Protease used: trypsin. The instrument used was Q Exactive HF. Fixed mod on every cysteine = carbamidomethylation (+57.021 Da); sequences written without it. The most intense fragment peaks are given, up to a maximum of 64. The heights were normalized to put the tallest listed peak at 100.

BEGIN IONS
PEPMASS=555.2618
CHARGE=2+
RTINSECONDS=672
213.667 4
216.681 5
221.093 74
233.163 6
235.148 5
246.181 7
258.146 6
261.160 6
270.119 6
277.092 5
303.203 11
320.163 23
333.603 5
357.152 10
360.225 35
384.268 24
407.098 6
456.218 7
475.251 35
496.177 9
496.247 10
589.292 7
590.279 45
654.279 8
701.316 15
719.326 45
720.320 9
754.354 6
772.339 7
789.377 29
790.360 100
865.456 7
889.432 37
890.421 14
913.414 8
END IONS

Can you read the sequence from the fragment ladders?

The precursor at m/z 555.2618 with charge 2+ has a neutral mass of 1108.509 Da.

y series from the C-terminal end, starting value H2O + H+ (19.018):
y2 246.181: +227.163 = a gap that could be K + V
y3 303.203: +57.022 = G
y4 360.225: +57.022 = G
y5 475.251: +115.026 = D
y6 590.279: +115.028 = a mass that would fit D
y7 719.326: +129.047 = E
y8 790.360: +71.034 = A
y9 889.432: +99.072 = V
Remaining mass between the last y ion and MH+: 220.08 = a gap that could be G + Y

b series, N-terminal end first, starting from the mass of a proton (1.007):
b2 221.093: +220.086 = a gap that could be G + Y
b3 320.163: +99.070 = V

So far the sequence reads <220.086>VAE<115.028>DGG<227.163>, with masses in place of the unread parts.

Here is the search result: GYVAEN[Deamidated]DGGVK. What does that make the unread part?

The gap of 220.086 is GY, calculated 220.085.
The gap of 115.028 is N[Deamidated], calculated 115.027.
The gap of 227.163 is VK, calculated 227.163.
Total: 1108.504 Da calculated, 1108.509 Da from the precursor.

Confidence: secure
Explained peaks: [(221.093, "b2"), (246.181, "y2"), (303.203, "y3"), (320.163, "b3"), (360.225, "y4"), (475.251, "y5"), (590.279, "y6"), (701.316, "y7-18"), (719.326, "y7"), (772.339, "y8-18"), (790.360, "y8"), (889.432, "y9")]